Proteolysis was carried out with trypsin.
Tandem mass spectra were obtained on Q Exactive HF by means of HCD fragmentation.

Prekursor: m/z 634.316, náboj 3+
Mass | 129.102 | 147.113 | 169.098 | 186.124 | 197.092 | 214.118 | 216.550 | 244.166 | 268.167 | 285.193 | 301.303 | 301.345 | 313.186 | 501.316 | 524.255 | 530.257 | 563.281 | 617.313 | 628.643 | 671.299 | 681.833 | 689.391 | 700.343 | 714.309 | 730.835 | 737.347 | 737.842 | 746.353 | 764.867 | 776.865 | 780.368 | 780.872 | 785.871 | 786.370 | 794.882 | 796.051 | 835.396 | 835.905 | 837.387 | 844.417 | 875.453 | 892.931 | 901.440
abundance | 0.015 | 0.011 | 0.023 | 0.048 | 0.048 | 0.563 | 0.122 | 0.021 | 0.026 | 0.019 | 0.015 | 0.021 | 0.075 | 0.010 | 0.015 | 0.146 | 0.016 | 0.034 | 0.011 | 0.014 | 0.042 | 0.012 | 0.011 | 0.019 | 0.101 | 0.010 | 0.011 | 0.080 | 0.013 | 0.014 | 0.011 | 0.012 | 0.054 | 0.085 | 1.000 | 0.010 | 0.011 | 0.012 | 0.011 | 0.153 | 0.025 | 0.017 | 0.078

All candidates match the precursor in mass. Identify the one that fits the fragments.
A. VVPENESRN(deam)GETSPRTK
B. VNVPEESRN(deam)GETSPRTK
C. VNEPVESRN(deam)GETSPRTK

The answer is B. Series b and y, matched ions: 7 for A, 12 for B and 9 for C.

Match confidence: 0.95
Explained peaks: y14^2 at 794.88; b2 at 214.12; y15^2 at 844.42; y14^3 at 530.26; y14-NH3^2 at 786.37; y13^2 at 746.35; y16^2 at 901.44; b3 at 313.19; y14-H2O^2 at 785.87; b2-NH3 at 197.09; a2 at 186.12; y12^2 at 681.83; y11^2 at 617.31; y8 at 875.45; a3 at 285.19; int PEESRN(deam) at 714.31; y16-NH3^2 at 892.93; y15^3 at 563.28; y1-H2O at 129.10; y15-NH3^2 at 835.91; y6 at 689.39; y13-NH3^2 at 737.84; y1 at 147.11; precursor-NH3^3 at 628.64; y4 at 501.32; b7-H2O at 737.35